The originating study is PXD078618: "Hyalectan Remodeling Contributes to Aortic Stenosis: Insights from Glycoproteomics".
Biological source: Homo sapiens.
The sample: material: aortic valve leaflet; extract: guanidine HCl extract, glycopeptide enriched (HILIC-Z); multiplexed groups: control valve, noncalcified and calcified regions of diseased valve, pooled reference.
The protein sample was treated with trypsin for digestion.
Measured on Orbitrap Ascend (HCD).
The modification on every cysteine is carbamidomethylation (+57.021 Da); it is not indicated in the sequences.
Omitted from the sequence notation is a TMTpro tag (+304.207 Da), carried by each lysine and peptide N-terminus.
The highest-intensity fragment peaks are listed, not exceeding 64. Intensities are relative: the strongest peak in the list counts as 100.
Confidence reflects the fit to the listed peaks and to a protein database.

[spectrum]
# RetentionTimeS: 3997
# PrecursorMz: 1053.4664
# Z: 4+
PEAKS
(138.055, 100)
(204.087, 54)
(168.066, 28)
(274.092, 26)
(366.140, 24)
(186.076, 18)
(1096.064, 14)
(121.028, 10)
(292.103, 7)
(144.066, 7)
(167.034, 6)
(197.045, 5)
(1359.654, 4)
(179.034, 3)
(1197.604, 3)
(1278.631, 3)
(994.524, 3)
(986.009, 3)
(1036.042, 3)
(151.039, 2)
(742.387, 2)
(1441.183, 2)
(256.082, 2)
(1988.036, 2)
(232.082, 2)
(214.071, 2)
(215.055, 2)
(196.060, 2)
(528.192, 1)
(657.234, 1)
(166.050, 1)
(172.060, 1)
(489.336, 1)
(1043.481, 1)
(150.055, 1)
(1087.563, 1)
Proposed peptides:
#1 LANLTQGEDQYYLR carrying about 2223 Da of N-glycan of unsettled composition (0.90)
Assignments: ox HexNAc fragment = 138.055, ox HexNAc fragment = 144.066, ox HexNAc-2H2O = 168.066, ox HexNAc-H2O = 186.076, ox HexNAc = 204.087, ox HexHexNAc = 366.140, b2+ = 489.336, ox Hex2HexNAc = 528.192, y5+ = 742.387, Y0++ = 994.524, y8+ = 1043.481, Y1++ = 1096.064, Y2++ = 1197.604, Y3++ = 1278.631, Y4++ = 1359.654, Y0+ = 1988.036